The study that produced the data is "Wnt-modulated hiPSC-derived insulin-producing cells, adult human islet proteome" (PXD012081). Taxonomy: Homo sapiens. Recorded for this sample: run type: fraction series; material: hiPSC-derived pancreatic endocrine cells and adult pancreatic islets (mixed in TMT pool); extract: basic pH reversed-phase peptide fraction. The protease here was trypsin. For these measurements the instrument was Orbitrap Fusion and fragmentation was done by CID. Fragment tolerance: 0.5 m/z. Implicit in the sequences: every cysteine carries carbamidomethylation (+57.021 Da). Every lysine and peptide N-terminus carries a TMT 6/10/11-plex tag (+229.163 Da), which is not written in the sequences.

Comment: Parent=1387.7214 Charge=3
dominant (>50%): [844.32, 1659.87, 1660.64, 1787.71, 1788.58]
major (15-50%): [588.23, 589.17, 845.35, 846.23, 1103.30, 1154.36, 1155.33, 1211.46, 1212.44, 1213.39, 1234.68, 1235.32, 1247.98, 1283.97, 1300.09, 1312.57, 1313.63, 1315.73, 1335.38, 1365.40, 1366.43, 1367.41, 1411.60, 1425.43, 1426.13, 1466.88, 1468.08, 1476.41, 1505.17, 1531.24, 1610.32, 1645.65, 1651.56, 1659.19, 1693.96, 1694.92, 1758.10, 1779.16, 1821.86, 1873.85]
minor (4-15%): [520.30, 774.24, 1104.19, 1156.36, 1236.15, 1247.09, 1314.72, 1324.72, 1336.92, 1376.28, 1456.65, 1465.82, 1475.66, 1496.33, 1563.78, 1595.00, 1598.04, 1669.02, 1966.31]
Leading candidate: SVGDGETVEFDVVEGEKGAEAAN[+0.9840]VTGPGGVPVQGSK
Reliability: medium
Runners-up: none close
Neutral mass: 4160.142 Da
Peak annotations: 520.30 y3; 588.23 b4; 589.17 b4 13C; 774.24 b6; 844.32 y6; 845.35 y6 13C; 1103.30 b9; 1104.19 b9 13C; 1154.36 y10; 1211.46 y11; 1212.44 y11 13C; 1235.32 y22^2; 1247.09 b20^2; 1300.09 y23^2; 1312.57 y12; 1365.40 b11; 1411.60 y13; 1425.43 b24^2; 1456.65 y26^2; 1475.66 b25^2; 1563.78 b13; 1659.19 b30^2; 1787.71 y32^2; 1821.86 b33^2; 1873.85 y34^2